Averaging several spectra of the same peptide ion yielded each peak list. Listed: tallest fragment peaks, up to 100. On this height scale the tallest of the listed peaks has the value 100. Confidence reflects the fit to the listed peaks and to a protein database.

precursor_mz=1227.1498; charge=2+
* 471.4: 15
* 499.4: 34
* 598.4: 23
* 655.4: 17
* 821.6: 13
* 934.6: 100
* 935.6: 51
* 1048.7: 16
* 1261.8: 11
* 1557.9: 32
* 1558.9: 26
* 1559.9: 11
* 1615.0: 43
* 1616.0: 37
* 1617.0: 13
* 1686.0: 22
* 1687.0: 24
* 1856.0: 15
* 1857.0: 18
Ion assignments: {"a6": 471.4, "b6": 499.4, "b7": 598.4, "b8": 655.4, "b10-H2O": 821.6, "y8": 934.6, "y8 isotope": 935.6, "y11": 1261.8, "y15": 1557.9, "y15 isotope": 1558.9, "y16": 1615.0, "y16 isotope": 1616.0, "b19": 1617.0, "y17": 1686.0, "y17 isotope": 1687.0, "y19": 1856.0, "y19 isotope": 1857.0}
Shortlist:
1) PTAASAVGLAGPGAADVLPYVEADLK: 90%
Mods: none
Monoisotopic mass: 2452.2850 Da
Intensity explained: 95%
Bonds covered: 9 of 25

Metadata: Organism of origin: Zea mays. For these spectra the fragmentation method was HCD. Fragment tolerance: 0.5 m/z.